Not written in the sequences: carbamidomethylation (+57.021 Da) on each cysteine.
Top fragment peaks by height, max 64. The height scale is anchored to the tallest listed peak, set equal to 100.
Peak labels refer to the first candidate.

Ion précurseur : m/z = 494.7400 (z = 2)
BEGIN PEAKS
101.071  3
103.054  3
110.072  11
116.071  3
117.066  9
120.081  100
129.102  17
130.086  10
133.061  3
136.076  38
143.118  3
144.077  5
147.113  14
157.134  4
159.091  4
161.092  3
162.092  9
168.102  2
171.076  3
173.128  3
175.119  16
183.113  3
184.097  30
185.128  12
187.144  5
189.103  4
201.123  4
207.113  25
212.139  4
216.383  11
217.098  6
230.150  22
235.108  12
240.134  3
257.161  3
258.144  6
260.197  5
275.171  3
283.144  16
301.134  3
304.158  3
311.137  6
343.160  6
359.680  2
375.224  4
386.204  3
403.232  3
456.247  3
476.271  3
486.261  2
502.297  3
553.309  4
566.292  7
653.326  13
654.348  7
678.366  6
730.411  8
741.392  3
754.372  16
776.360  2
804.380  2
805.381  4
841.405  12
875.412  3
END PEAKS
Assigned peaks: 175.12 [y1+ +R] | 403.23 [y2+ +K(+100.02)] | 566.29 [y3+ +Y] | 653.33 [y4+ +S] | 754.37 [y5+ +T] | 841.41 [y6+ +S] | 235.11 [b2+ +FS] | 386.20 [y2-NH3+] | 217.10 [b2-H2O+] | 207.11 [a2+] | 120.08 [imm F] | 136.08 [imm Y]
Possible identities:
1) FSTSYK(+100.02)R | 90%
Modifications: succinylation on K6
Molecular formula: C44H65N11O15
Calculated mass: 987.4662 Da
Intensity explained: 44%
Organism: Mus musculus
Precursor neutral mass: 987.465 Da

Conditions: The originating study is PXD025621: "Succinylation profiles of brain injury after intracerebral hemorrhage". Sample origin: Mus musculus. The peptides come from proteins digested with trypsin. Instrument: Q Exactive HF; fragmentation: HCD.